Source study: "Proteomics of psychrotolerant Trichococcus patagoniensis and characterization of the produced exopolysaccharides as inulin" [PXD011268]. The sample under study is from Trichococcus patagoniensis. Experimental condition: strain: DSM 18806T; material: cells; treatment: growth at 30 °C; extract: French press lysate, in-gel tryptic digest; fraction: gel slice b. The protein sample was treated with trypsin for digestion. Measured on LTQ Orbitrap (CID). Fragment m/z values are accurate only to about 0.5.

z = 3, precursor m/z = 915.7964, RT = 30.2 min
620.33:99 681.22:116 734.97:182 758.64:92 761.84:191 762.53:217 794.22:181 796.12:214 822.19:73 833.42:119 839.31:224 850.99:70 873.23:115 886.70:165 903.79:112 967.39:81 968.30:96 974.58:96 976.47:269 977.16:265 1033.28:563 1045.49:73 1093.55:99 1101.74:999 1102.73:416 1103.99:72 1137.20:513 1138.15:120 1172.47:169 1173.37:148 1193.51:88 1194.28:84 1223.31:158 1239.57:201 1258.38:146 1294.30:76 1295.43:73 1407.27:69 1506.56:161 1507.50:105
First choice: MVEIAHLENADAIVHGATGKGNDQVR (confidence 0.99)
Calculated mass: 2744.3664 Da | Mass error: +0.3 ppm | Share of listed intensity explained: 72% | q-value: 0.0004 | Protein match: Argininosuccinate synthase (argG, A0A2T5IMJ8) | Observed mass: 2744.367 Da
Peak annotations:
620.33 y12++
681.22 b6
761.84 y15++
794.22 b7
796.12 y23+++
822.19 b15++
839.31 y24+++
850.99 b16++
873.23 y8
886.70 b17++
967.39 y19-H2O++
974.58 y9
976.47 y19++
1033.28 y20++
1045.49 y10
1101.74 y21++
1137.20 y22++
1172.47 b23++
1193.51 y23++
1223.31 b11
1239.57 y12
1258.38 y24++
1294.30 b12
1295.43 b12 M+1
1407.27 b13
1506.56 b14
1507.50 b14 M+1